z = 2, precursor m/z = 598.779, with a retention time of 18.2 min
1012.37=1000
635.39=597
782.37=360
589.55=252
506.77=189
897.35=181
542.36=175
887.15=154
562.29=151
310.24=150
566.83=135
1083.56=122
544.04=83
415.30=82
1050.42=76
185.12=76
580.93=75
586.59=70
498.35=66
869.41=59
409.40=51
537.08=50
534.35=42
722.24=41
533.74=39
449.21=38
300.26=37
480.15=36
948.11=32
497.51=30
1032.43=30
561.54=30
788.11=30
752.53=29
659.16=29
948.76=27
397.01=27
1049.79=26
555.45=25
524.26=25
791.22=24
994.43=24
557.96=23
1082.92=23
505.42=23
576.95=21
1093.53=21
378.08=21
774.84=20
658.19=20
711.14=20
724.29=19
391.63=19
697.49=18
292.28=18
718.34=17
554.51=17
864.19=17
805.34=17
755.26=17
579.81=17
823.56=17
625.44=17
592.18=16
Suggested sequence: LADDM[+15.9949]PEVYK
Chance of being right: 99%
Runners-up: none found
Elemental formula: C52H81N11O19S | Monoisotopic mass: 1195.5431 Da | Intensity explained: 75% | Bonds covered: 9 of 9 | Protein's organism: Anaerotignum neopropionicum | Residues the ladder does not order: none
Peak labels:
b2	185.12
b3	300.26
y2	310.24
y3	409.40
b4	415.30
y7^2	449.21
y8^2	506.77
y9^2	542.36
b5-H2O	544.04
b5	562.29
precursor-H2O^2	589.55
y5	635.39
b6	659.16
y6	782.37
b8-H2O	869.41
b8	887.15
y7	897.35
y8-H2O	994.43
y8	1012.37
b9-H2O	1032.43
b9	1050.42
y9	1083.56

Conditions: Species in the dataset: Acetobacterium wieringae and Anaerotignum neopropionicum DSM 3847. Sample conditions: strain: Acetobacterium wieringae strain JM + Anaerotignum neopropionicum DSM 3847; material: cell pellet; treatment: carbon monoxide with 20 mM acetate; medium: basal medium with 1 mM formate, 0.1 g/L yeast extract, 20 mM acetate, CO/N2/CO2 (50:30:20) headspace; time: day 15; extract: SDS lysate, in-gel trypsin digest; fraction: gel slice 1. Digestion protease: trypsin. Which instrument and fragmentation? LTQ Orbitrap and CID. Fragment tolerance: 0.5 m/z.